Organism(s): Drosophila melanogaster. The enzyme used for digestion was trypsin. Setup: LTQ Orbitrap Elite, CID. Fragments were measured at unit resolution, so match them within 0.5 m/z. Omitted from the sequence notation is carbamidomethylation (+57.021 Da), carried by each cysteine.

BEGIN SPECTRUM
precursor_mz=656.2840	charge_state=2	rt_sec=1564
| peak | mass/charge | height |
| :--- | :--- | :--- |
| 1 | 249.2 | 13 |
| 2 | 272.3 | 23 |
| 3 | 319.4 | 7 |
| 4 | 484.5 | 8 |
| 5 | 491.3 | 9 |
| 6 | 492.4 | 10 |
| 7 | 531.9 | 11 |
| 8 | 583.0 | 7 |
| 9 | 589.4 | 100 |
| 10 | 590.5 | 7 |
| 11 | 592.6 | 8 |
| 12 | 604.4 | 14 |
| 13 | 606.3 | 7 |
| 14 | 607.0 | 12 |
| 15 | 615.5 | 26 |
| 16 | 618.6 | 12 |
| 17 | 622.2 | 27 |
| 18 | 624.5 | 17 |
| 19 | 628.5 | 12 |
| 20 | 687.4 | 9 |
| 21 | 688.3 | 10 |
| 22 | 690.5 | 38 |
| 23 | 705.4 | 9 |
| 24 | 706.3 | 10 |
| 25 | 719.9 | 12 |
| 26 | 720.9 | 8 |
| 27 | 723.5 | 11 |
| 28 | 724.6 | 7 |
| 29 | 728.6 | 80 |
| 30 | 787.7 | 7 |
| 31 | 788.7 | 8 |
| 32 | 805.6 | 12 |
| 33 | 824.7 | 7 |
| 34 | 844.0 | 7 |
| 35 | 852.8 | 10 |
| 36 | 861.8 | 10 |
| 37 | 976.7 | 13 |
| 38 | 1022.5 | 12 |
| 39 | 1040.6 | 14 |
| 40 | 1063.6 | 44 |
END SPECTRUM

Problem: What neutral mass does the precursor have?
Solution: That works out to 1310.553 Da: (m/z − 1.00728) × 2.

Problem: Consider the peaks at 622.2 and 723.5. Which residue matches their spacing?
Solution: Gap 101.3: threonine (T), residue mass 101.0.

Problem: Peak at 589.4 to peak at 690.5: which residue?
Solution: The gap comes to 101.1. The residue that fits is threonine (T), residue mass 101.0.

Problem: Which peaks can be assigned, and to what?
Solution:
y2 +PR: 272.3
y4 +GY: 492.4
y5 +P: 589.4
y6 +T: 690.5
y7 +D: 805.6
y9 +GN: 976.7
y10 +S: 1063.6
b2 +TM(ox): 249.2
b6: 622.2
b7 +T: 723.5
b10 +PGY: 1040.6
y7-H2O: 787.7
b6-H2O: 604.4
b7-H2O: 705.4
b7-NH3: 706.3
b10-H2O: 1022.5
y5 13C: 590.5
b7 13C: 724.6

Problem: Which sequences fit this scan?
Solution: TM(ox)SGNDTPGYPR
Match confidence: 0.99

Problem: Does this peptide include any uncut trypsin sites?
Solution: Missed sites: 0.

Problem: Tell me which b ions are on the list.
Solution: b2, b6, b7 and b10.

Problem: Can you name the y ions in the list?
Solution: y2, y4, y5, y6, y7, y9 and y10.

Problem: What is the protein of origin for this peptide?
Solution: Methylcytosine dioxygenase TET (Tet, M9NEY8), residues 951 to 962.